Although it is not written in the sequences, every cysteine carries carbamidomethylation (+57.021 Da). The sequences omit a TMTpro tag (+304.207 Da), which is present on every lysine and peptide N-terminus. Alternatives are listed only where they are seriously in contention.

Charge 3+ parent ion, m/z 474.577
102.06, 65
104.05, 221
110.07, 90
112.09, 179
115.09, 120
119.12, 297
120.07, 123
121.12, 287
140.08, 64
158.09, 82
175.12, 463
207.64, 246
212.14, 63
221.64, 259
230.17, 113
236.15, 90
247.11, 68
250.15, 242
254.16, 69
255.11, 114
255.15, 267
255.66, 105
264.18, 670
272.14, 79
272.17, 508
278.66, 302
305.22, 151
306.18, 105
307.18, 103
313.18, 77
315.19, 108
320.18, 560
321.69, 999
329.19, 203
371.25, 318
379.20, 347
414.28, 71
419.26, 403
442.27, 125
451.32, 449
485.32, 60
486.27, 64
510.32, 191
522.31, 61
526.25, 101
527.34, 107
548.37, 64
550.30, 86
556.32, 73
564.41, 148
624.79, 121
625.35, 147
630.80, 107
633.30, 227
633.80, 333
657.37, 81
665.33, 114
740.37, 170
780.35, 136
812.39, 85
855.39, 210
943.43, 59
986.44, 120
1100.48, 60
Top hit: NMDDDRVPR (confidence 99%)
PTMs: only the fixed ones
Molecular formula: C51[13C]7H97N17[15N]2O20S
Monoisotopic mass: 1420.7054 Da
Intensity explained: 49%
Backbone bonds with an ion: 8 of 8
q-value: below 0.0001
Source protein: Eukaryotic translation initiation factor 3 subunit A (Eif3a, P23116)
Residues: 1112-1120
Protein's organism: Mus musculus
Ion assignments: 104.05 is immonium M; 112.09 is immonium R-NH3; 158.09 is y1-NH3; 175.12 is y1; 254.16 is y2-H2O; 255.15 is y2-NH3; 255.66 is y4-NH3++; 264.18 is y4++; 272.14 is int DR; 272.17 is y2; 305.22 is whole tag; 313.18 is y5-NH3++; 321.69 is y5++; 379.20 is y6++; 419.26 is b1; 510.32 is y4-NH3; 522.31 is a2; 526.25 is b6++; 527.34 is y4; 550.30 is b2; 625.35 is y5-NH3; 740.37 is y6-NH3; 780.35 is b4; 855.39 is y7-NH3; 986.44 is y8-NH3

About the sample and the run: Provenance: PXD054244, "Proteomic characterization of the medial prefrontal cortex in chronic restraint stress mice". Taxonomy: Mus musculus. Recorded for this sample: material: medial prefrontal cortex. Digestion protease: trypsin. Acquired on Orbitrap Fusion Lumos.